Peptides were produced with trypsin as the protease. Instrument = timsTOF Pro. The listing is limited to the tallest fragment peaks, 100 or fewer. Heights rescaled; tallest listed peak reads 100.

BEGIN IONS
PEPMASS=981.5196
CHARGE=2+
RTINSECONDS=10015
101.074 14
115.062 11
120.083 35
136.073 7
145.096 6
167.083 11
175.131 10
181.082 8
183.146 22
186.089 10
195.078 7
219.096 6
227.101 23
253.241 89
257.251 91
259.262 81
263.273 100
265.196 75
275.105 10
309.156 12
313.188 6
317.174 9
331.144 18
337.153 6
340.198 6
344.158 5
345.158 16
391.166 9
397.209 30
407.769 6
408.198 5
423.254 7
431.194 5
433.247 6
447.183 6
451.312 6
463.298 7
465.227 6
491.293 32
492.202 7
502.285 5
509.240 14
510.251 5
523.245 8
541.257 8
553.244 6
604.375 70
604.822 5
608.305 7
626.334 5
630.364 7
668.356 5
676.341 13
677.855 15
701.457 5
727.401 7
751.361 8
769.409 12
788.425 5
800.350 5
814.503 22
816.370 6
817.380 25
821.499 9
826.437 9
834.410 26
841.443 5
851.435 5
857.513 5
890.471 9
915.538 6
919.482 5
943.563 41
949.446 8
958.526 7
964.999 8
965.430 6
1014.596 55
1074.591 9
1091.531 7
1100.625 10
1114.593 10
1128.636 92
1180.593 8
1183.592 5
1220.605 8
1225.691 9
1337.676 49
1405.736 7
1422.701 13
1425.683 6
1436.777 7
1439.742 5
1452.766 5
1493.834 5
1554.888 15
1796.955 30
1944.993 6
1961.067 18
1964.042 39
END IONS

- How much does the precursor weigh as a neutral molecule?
  Result 1961.025 Da; calc: (m/z − 1.00728) × 2.

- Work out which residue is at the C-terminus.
  That is phenylalanine (F).

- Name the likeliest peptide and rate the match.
  (tmtpro)-WLPLEANPEVTNQF
Match confidence: 99%

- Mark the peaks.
  immonium F = 120.083, TNQ internal = 344.158, y3-NH3 = 391.166, a1 = 463.298, b1 = 491.293, y4-NH3 = 492.202, y4 = 509.240, b2 = 604.375, y5 = 608.305, b4 = 814.503, y7-NH3 = 817.380, y7 = 834.410, b5 = 943.563, b6 = 1014.596, b7 = 1128.636, b8 = 1225.691, b10-NH3 = 1436.777, b13 = 1796.955

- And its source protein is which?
  Ubiquitin carboxyl-terminal hydrolase (A0A8C2QH26), residues 6 to 19.

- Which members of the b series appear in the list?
  b1, b2, b4, b5, b6, b7, b8 and b13.